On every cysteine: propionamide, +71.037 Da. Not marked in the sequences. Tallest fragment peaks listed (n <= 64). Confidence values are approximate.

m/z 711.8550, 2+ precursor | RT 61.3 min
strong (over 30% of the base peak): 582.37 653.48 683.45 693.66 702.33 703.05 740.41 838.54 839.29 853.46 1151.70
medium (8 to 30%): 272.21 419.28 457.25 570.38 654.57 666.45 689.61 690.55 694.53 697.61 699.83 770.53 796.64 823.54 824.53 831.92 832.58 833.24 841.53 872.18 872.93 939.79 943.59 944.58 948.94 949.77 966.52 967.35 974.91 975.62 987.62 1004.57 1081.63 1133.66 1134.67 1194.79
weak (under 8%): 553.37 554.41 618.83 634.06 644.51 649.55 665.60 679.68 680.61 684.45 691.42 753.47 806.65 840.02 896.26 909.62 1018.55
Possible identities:
1) NNLDLLSAYM[+15.9949]PR (0.99)
Error: -1.3 ppm; Cleavages seen: 9 of 11; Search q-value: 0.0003; Protein match: Uncharacterized protein (CD630_27160, Q183F1); Location: 469-480; Precursor neutral mass: 1421.695 Da
Marked peaks:
- 272.21: y2
- 419.28: y3
- 457.25: b4
- 553.37: b5-NH3
- 570.38: b5
- 582.37: y4
- 653.48: y5
- 654.57: y5 isotope
- 666.45: b6-NH3
- 683.45: b6
- 684.45: b6 isotope
- 703.05: precursor-H2O^2
- 740.41: y6
- 753.47: b7-NH3
- 770.53: b7
- 823.54: b8-H2O
- 841.53: b8
- 853.46: y7
- 966.52: y8
- 967.35: y8 isotope
- 987.62: b9-NH3
- 1004.57: b9
- 1081.63: y9
- 1133.66: b10-H2O
- 1134.67: b10-H2O isotope
- 1151.70: b10
- 1194.79: y10

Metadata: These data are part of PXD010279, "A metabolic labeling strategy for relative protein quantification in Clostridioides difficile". Species of origin: Clostridioides difficile 630. For digestion, trypsin was used. Run on LTQ Orbitrap Velos, fragmented with CID. Fragment masses are of low resolution, good to about 0.5 m/z.